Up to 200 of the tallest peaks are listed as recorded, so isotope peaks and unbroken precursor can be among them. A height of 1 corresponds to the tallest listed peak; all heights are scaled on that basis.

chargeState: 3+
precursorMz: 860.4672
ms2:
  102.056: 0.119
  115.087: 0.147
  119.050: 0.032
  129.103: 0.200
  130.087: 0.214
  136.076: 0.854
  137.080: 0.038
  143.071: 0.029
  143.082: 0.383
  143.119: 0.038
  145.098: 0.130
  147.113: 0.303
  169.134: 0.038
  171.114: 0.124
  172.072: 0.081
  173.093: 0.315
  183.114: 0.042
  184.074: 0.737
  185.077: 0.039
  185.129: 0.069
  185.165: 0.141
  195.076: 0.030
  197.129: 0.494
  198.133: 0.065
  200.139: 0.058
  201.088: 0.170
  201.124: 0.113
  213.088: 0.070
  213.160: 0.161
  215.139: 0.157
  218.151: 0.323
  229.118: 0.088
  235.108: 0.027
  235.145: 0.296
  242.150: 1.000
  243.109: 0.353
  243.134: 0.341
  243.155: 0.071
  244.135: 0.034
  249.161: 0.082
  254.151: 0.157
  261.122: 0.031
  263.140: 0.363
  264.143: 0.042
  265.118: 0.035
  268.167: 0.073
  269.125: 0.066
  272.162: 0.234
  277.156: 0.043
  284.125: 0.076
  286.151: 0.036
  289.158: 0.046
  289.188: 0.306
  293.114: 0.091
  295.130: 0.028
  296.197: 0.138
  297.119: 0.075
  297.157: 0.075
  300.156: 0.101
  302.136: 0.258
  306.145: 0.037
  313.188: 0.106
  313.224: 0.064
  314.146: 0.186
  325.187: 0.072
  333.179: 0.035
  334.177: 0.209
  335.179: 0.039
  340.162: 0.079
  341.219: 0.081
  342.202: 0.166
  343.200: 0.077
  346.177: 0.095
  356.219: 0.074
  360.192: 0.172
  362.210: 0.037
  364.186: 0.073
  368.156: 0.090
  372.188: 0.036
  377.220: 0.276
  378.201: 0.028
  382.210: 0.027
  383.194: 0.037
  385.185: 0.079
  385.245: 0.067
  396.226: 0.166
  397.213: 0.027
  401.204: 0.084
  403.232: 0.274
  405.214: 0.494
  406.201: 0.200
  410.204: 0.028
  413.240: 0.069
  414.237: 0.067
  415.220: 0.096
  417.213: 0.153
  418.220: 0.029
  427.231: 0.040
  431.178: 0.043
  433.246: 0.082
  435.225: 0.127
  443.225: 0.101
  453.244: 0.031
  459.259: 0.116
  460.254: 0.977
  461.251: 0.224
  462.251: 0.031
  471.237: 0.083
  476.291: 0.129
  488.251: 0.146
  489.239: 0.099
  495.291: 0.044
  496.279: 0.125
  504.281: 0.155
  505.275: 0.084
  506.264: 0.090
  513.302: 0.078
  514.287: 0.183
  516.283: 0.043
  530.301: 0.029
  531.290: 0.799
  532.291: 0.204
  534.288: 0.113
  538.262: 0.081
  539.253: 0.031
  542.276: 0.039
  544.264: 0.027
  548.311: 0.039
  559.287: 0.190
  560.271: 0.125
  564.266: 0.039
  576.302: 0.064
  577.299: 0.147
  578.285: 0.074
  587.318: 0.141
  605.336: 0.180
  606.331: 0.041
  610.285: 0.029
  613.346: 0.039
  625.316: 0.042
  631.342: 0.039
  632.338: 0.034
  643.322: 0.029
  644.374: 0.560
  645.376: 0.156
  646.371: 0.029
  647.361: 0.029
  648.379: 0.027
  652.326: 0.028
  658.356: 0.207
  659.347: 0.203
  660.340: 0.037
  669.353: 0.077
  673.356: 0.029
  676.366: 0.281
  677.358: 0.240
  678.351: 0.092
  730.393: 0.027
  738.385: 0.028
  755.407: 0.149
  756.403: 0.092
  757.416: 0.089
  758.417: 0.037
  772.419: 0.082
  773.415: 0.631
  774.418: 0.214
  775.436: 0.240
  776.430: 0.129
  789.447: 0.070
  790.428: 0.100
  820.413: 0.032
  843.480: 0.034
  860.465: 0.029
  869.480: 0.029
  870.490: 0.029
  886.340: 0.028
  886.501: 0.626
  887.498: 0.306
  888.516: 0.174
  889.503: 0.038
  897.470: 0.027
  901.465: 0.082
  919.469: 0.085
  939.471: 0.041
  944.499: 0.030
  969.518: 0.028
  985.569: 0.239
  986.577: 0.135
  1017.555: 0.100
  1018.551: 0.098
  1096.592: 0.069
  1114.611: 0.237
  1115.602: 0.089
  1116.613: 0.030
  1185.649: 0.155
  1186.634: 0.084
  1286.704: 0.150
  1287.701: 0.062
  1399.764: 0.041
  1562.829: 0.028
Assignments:
102.06  Imm-E
115.09  a2
129.10  y1-H2O
130.09  y1-NH3
136.08  Imm-Y
137.08  Imm-Y isotope
143.08  b2
143.12  int(AV-CO)
145.10  y3^2+
147.11  y1
171.11  int(AV)
172.07  int(GN)
173.09  int(TA)
185.13  int(LA)
185.17  int(VL-CO)
197.13  int(LT-H2O)
198.13  int(LT-H2O) isotope
200.14  y2-H2O
201.09  int(AE)
201.12  y2-NH3
213.16  int(VL)
215.14  int(LT)
218.15  y2
229.12  int(EV)
235.15  int(VY-CO)
242.15  b3
243.11  int(AGN)
243.13  int(LE)
243.16  b3 isotope
244.14  int(LE) isotope
249.16  int(YL-CO)
263.14  int(VY)
264.14  int(VY) isotope
265.12  int(EY-CO)
272.16  y3-NH3
277.16  int(YL)
284.13  int(TAE-H2O)
289.19  y3
293.11  int(EY)
300.16  int(AEV)
302.14  int(TAE)
314.15  int(AGNA)
334.18  int(AVY)
335.18  int(AVY) isotope
342.20  int(VLE)
346.18  int(YVT-H2O)
356.22  int(LEL)
360.19  int(YLT-H2O)
362.21  int(VYV)
364.19  int(YVT)
377.22  a4
378.20  int(YLT)
385.25  int(TAVL)
401.20  int(TAEV)
403.23  y4
405.21  b4
406.20  int(LEY)
413.24  int(AVLE)
415.22  int(LTAE)
433.25  int(AVYV)
435.23  int(YVTA)
443.23  y5-NH3
460.25  y5
476.29  a5
504.28  b5
531.29  y6
532.29  y6 isotope
587.32  b6-H2O
605.34  b6
644.37  y7
645.38  y7 isotope
658.36  b7-H2O
676.37  b7
755.41  y8-H2O
773.42  y8
774.42  y8 isotope
775.44  b8
869.48  y9-NH3
870.49  y9-NH3 isotope
886.50  y9
887.50  y9 isotope
888.52  b9
985.57  y10
986.58  y10 isotope
1017.56  b10
1018.55  b10 isotope
1096.59  y11-H2O
1114.61  y11
1185.65  y12
1286.70  y13
1287.70  y13 isotope
1562.83  y15
Ranked matches: {"AAVYVTAVLEYLTAEVLELAGNAAK": "firm"}
Calculated monoisotopic mass: 2578.3894 Da; Precursor error: -3.7 ppm; Source protein: Histone H2A.Z (hH2Az, Q873G4); Position in protein: 61-85; Species: Neurospora crassa; Neutral mass: 2578.380 Da; Order taken from the database: Y11-L12

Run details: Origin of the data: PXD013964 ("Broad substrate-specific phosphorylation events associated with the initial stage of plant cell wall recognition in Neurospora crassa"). Species of origin: Neurospora crassa. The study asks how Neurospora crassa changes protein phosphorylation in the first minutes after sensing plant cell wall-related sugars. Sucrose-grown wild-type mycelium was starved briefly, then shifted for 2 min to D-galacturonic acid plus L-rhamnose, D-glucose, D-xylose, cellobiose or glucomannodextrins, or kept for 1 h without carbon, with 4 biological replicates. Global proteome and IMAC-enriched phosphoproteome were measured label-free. Digestion: trypsin. Instrument: Q Exactive.